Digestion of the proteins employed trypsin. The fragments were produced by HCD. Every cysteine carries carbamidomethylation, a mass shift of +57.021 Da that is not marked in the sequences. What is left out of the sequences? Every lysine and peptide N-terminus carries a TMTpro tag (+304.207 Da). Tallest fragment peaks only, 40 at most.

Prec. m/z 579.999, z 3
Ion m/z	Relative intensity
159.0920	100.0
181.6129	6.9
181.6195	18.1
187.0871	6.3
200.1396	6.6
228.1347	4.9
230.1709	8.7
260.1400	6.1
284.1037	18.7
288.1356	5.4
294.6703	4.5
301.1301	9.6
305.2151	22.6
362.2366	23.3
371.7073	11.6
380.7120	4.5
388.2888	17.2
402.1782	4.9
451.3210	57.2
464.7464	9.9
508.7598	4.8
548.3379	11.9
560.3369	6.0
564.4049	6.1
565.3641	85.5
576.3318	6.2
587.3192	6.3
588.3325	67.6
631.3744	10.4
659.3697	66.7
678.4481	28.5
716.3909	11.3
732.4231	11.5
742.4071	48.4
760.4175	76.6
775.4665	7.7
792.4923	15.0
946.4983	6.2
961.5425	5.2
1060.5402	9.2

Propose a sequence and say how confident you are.
- GPEATWNLNK (99%)

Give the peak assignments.
159.0920 [Imm-W]; 200.1396 [NL-CO internal]; 228.1347 [NL internal]; 260.1400 [TW-CO internal]; 288.1356 [TW internal]; 301.1301 [WN internal]; 305.2151 [whole tag]; 362.2366 [b1]; 402.1782 [TWN internal]; 451.3210 [y1]; 548.3379 [y2-NH3]; 560.3369 [a3]; 565.3641 [y2]; 588.3325 [b3]; 631.3744 [a4]; 659.3697 [b4]; 678.4481 [y3]; 732.4231 [a5]; 742.4071 [b5-H2O]; 760.4175 [b5]; 775.4665 [y4-NH3]; 792.4923 [y4]; 946.4983 [b6]; 961.5425 [y5-NH3]; 1060.5402 [b7]

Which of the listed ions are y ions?
y1, y2, y3 and y4.

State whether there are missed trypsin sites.
No.